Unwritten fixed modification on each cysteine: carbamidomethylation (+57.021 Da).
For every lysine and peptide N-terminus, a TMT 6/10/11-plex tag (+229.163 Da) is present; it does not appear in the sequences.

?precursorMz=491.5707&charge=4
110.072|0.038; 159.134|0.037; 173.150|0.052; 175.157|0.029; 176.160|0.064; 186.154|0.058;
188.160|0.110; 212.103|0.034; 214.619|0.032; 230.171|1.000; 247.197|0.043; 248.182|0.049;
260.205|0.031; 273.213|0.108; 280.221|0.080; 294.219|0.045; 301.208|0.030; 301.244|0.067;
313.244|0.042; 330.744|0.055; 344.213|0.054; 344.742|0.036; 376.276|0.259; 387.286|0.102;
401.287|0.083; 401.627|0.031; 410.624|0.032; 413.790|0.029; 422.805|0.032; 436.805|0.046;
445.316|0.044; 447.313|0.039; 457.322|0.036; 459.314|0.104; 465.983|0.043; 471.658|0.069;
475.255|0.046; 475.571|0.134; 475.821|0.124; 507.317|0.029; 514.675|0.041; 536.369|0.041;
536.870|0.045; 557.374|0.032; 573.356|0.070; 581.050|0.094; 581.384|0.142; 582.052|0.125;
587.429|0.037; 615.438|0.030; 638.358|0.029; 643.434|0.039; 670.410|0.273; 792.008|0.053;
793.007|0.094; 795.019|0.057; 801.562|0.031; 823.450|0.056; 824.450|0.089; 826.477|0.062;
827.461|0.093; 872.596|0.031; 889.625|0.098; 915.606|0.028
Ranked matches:
1. KTLAKPNM[Oxidation]K [0.90]
Mods: oxidation on M8
Elemental formula: C77[13C]16H163N17[15N]4O21S
Monoisotopic mass: 1962.2471 Da
Mass error: +3.3 ppm
Intensity explained: 46%
Bonds covered: 6 of 8
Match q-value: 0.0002
Neutral mass: 1962.254 Da
Order not fixed by the main ion series: P6-M8
Annotated peaks:
110.072|0.038 unknown; 159.134|0.037 unknown; 173.150|0.052 unknown; 175.157|0.029 unknown; 176.160|0.064 unknown; 186.154|0.058 unknown;
188.160|0.110 unknown; 212.103|0.034 unknown; 214.619|0.032 unknown; 230.171|1.000 whole tag; 247.197|0.043 unknown; 248.182|0.049 unknown;
260.205|0.031 unknown; 273.213|0.108 unknown; 280.221|0.080 unknown; 294.219|0.045 b1++; 301.208|0.030 unknown; 301.244|0.067 unknown;
313.244|0.042 unknown; 330.744|0.055 unknown; 344.213|0.054 unknown; 344.742|0.036 b2++; 376.276|0.259 y1; 387.286|0.102 unknown;
401.287|0.083 b3++; 401.627|0.031 unknown; 410.624|0.032 b5+++; 413.790|0.029 unknown; 422.805|0.032 unknown; 436.805|0.046 b4++;
445.316|0.044 unknown; 447.313|0.039 unknown; 457.322|0.036 unknown; 459.314|0.104 y2-CH4SO; 465.983|0.043 unknown; 471.658|0.069 unknown;
475.255|0.046 unknown; 475.571|0.134 p-CH4SO++++; 475.821|0.124 p-CH4SO++++ iso1; 507.317|0.029 unknown; 514.675|0.041 unknown; 536.369|0.041 unknown;
536.870|0.045 unknown; 557.374|0.032 unknown; 573.356|0.070 y3-CH4SO; 581.050|0.094 unknown; 581.384|0.142 unknown; 582.052|0.125 unknown;
587.429|0.037 b1; 615.438|0.030 b5++; 638.358|0.029 unknown; 643.434|0.039 unknown; 670.410|0.273 y4-CH4SO; 792.008|0.053 unknown;
793.007|0.094 unknown; 795.019|0.057 unknown; 801.562|0.031 b3; 823.450|0.056 unknown; 824.450|0.089 unknown; 826.477|0.062 unknown;
827.461|0.093 unknown; 872.596|0.031 b4; 889.625|0.098 unknown; 915.606|0.028 unknown

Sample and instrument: Species of origin: Mus musculus. Experimental condition: material: skeletal muscle. Proteins were cut into peptides with trypsin. Data were collected on Q Exactive HF.